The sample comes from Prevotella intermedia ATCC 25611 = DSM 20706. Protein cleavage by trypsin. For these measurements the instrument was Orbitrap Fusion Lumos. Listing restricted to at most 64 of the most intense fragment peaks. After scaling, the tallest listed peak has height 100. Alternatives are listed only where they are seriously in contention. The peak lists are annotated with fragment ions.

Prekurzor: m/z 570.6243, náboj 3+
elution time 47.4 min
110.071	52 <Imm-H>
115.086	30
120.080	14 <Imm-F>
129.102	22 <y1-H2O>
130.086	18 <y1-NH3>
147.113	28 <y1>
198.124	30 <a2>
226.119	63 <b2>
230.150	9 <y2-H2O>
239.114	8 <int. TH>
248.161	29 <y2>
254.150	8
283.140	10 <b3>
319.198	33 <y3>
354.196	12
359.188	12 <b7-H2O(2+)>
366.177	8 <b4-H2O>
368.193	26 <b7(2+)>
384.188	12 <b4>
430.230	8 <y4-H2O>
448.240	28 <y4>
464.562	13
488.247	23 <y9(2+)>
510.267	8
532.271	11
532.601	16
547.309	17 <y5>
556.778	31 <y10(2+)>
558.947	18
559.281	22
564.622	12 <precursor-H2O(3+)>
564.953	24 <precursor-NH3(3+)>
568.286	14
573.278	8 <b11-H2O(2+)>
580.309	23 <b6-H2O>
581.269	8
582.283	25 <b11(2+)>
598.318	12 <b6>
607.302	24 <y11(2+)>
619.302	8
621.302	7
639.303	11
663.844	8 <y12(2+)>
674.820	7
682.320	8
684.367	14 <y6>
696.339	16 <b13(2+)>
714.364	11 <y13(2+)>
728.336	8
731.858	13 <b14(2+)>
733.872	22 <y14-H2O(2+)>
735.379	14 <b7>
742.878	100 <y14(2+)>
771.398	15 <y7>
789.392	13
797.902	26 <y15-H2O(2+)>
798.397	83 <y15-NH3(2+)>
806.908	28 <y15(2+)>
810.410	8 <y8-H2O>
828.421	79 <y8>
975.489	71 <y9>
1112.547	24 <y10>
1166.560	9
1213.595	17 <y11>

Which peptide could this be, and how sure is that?
PQGTITHFGSHVEATK [0.99]

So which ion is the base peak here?
The ion y14(2+) accounts for m/z 742.878: the last 14 residues (GTITHFGSHVEATK), charge 2+.

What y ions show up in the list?
y1, y2, y3, y4, y5, y6, y7, y8, y9, y10, y11, y12, y13, y14 and y15.

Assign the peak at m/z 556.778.
It is y10(2+) at m/z 556.778: the last 10 residues (HFGSHVEATK), charge 2+.